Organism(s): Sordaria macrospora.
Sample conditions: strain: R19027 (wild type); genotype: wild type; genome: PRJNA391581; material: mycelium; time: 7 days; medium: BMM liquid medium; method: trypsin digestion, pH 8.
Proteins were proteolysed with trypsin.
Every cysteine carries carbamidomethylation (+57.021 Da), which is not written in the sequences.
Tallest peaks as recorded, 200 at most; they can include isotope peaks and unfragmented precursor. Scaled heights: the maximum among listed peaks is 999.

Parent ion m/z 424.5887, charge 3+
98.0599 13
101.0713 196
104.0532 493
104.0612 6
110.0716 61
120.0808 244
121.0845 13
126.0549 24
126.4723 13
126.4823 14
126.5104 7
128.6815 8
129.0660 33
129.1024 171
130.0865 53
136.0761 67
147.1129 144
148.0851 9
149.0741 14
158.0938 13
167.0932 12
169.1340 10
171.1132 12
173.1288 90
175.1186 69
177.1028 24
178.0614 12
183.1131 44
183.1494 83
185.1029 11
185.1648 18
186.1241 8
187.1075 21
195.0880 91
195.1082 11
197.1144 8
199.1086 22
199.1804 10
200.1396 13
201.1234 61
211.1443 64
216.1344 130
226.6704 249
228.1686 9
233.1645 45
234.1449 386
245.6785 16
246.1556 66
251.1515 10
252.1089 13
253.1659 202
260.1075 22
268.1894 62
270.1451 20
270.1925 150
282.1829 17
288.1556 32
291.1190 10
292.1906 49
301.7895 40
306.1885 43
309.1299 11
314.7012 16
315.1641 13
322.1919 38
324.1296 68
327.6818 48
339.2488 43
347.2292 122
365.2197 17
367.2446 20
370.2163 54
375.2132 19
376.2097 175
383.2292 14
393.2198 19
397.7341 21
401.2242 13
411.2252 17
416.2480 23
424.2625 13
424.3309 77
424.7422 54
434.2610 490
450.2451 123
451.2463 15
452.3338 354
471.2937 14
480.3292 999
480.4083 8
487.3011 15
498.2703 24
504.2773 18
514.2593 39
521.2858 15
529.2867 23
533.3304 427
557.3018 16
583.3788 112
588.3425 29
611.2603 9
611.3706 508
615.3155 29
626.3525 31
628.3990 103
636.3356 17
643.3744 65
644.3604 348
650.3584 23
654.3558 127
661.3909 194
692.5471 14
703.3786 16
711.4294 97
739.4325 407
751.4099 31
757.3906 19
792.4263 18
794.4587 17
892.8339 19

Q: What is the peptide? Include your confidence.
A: IRPIMQVSLSK (confidence 99%)

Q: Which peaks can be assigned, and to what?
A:
- y1, 147.1129
- y2, 234.1449
- y3, 347.2292
- y4, 434.2610
- y5, 533.3304
- y6, 661.3909
- y7, 792.4263
- b2, 270.1925
- b3, 367.2446
- b4, 480.3292
- b5, 611.3706
- b5(2+), 306.1885
- b6, 739.4325
- b6(2+), 370.2163
- y1-18, 129.1024
- y1-17, 130.0865
- y2-18, 216.1344
- y4-18, 416.2480
- y6-18, 643.3744
- y6-17, 644.3604
- y6-18(2+), 322.1919
- b2-17, 253.1659
- b3-18(2+), 175.1186
- a3, 339.2488
- a4, 452.3338
- a5, 583.3788
- a6, 711.4294
- SL-28 internal, 173.1288
- SL-18 internal, 183.1131
- PI-28 internal, 183.1494
- VS internal, 187.1075
- SL internal, 201.1234
- PI internal, 211.1443
- MQ internal, 260.1075
- SLS-18 internal, 270.1451
- SLS internal, 288.1556
- QVS internal, 315.1641
- imm(Q), 101.0713
- imm(M), 104.0532

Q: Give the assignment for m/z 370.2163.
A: m/z 370.2163 is assigned as b6(2+), that is, the first 6 residues (IRPIMQ), charge 2+.

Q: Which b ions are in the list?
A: b2, b3, b4, b5 and b6.

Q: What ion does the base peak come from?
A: At m/z 480.3292 the ion is b4, which denotes the first 4 residues (IRPI), charge 1+.